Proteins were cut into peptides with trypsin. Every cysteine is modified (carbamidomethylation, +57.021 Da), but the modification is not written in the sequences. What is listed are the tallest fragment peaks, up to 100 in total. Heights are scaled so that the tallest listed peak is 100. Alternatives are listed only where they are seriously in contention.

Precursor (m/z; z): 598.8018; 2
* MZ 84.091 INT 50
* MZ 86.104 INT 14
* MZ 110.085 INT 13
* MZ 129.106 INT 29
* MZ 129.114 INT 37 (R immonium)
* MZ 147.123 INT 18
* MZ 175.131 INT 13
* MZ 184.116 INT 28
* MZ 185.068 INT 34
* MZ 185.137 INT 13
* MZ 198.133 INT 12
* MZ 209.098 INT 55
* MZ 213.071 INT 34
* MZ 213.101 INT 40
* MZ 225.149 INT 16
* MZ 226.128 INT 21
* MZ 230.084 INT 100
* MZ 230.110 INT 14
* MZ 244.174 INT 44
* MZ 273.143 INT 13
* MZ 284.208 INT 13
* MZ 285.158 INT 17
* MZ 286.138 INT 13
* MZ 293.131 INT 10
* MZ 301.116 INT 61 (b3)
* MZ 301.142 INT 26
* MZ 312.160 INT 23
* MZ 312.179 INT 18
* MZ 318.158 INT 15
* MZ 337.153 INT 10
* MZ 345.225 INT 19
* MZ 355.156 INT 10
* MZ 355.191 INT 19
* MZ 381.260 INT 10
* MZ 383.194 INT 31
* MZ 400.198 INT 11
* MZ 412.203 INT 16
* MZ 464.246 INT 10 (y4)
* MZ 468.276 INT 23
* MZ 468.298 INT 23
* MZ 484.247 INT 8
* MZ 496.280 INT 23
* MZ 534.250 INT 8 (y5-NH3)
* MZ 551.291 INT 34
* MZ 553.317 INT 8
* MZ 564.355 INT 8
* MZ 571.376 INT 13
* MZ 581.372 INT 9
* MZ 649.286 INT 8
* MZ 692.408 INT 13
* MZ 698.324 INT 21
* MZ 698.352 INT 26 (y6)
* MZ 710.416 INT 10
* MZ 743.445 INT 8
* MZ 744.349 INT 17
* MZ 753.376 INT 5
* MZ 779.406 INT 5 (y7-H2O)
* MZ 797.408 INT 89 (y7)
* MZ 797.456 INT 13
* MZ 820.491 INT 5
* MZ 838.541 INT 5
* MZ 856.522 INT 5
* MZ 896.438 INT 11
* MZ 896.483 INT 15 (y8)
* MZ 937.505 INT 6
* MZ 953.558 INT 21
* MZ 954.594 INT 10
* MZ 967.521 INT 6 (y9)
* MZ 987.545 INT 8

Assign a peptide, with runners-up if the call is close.
DNAVVFSTSTR
Estimated confidence: 99%

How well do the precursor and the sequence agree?
Expected m/z 598.7989; deviation +4.8 ppm.

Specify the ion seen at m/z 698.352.
m/z: 698.352 | Ion: y6 | Description: the last 6 residues (FSTSTR), charge 1+

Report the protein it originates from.
Aconitate hydratase B (acnB, P56418, Helicobacter pylori), residues 778 to 788.

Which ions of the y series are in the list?
y4, y6, y7, y8 and y9.